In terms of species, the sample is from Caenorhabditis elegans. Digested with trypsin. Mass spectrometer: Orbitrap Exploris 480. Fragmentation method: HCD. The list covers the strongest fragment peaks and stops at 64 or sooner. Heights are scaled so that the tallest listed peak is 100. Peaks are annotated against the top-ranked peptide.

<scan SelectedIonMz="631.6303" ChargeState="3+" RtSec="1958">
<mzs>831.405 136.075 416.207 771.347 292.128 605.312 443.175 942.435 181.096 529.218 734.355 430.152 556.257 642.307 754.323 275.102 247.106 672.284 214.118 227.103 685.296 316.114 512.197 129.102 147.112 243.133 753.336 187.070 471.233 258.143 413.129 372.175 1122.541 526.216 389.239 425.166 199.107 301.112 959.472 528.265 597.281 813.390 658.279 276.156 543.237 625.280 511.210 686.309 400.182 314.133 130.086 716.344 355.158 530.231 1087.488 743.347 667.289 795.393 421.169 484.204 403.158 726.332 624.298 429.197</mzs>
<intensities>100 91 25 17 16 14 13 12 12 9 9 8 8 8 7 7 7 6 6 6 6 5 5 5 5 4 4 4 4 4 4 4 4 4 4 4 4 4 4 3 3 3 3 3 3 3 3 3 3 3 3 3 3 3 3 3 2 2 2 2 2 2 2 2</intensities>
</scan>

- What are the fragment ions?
  147.112 = y1, 276.156 = y2, 389.239 = y3, 605.312 = y5, 734.355 = y6, 831.405 = y7, 416.207 = y7 2+, 959.472 = y8, 214.118 = b2, 400.182 = b4, 529.218 = b5, 642.307 = b6, 771.347 = b7, 129.102 = y1-H2O, 130.086 = y1-NH3, 258.143 = y2-H2O, 716.344 = y6-H2O, 813.390 = y7-H2O, 942.435 = y8-NH3, 471.233 = y8-H2O 2+, 511.210 = b5-H2O, 512.197 = b5-NH3, 624.298 = b6-H2O, 625.280 = b6-NH3, 753.336 = b7-H2O, 754.323 = b7-NH3, 187.070 = internal-GE, 199.107 = internal-PE-CO, 227.103 = internal-PE, 243.133 = internal-EI, 292.128 = internal-YQ, 301.112 = internal-NGE, 314.133 = internal-PES, 316.114 = internal-GEE, 355.158 = internal-QPE, 372.175 = internal-EEI, 403.158 = internal-EYQ-H2O, 421.169 = internal-EYQ, 429.197 = internal-GEEI, 443.175 = internal-PESE, 556.257 = internal-PESEI, 136.075 = immonium Y

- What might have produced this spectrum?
  1) VNGEEIEYQPESEIEK, probability 99%

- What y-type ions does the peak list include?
  y1, y2, y3, y5, y6, y7 and y8.

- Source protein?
  Vitellogenin-6 (vit-6, P18948), residues 1419 to 1434.

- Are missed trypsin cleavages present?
  There are none.